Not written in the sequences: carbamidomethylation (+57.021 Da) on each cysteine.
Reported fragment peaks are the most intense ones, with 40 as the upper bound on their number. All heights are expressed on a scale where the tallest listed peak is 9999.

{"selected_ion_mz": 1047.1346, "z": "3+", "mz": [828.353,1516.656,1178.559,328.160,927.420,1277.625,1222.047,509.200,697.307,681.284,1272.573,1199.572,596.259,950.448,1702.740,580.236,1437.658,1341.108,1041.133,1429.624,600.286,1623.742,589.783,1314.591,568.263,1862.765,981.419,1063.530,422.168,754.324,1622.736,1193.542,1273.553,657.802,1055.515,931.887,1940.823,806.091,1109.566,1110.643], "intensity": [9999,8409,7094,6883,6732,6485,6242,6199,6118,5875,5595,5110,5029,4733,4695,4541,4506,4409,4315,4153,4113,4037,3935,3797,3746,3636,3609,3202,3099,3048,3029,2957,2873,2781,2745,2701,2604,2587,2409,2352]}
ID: AQQMHTGPVLDVCWSDDGSKVFTASCDK
Estimated confidence: very high
Molecular formula: C132H203N37O46S3
Monoisotopic mass: 3138.3845 Da
Source protein: mRNA export factor (Rae1, Q8C570)
Residues: 81-108
Taxon: Mus musculus
Neutral mass: 3138.382 Da
Stretches of unproven order: A1-Q3, P8-V9, G18-S19, C26-K28
Peak identities: y3 (422.168), y4 (509.200), y5 (580.236), y6 (681.284), y7 (828.353), y8 (927.420), y9 (1055.515), y11 (1199.572), y11²⁺ (600.286), y12 (1314.591), y12²⁺ (657.802), y13 (1429.624), y14 (1516.656), y15 (1702.740), y16 (1862.765), y16²⁺ (931.887), y17²⁺ (981.419), y21²⁺ (1193.542), y22²⁺ (1222.047), y23²⁺ (1272.573), y24²⁺ (1341.108), b3 (328.160), b5 (596.259), b6 (697.307), b7 (754.324), b9 (950.448), b10 (1063.530), b11 (1178.559), b11²⁺ (589.783), b12 (1277.625), b13 (1437.658), b14 (1623.742), b17 (1940.823), a5 (568.263), precursor-H2O³⁺ (1041.133)

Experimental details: The sample was sourced from Mus musculus. What were the spectra measured on? Q Exactive Plus.